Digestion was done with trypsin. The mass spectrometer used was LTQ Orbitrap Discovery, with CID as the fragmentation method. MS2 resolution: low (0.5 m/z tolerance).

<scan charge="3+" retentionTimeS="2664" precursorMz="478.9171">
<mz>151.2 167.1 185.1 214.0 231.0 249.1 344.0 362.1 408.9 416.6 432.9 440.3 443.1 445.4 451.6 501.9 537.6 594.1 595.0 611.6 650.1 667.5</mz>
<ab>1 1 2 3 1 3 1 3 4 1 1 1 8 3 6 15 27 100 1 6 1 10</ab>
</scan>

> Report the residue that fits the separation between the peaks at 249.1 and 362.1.
The gap is 113.0, which matches leucine or isoleucine (L/I), residue mass 113.1.

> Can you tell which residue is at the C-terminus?
Arginine (R).

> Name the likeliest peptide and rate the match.
TM(+15.99)LAWGWRIER
Estimated confidence: near certain

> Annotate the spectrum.
m/z 249.1: b2
m/z 362.1: b3
m/z 408.9: y6^2
m/z 445.4: y10^3
m/z 501.9: y7^2
m/z 537.6: y8^2
m/z 594.1: y9^2
m/z 667.5: y10^2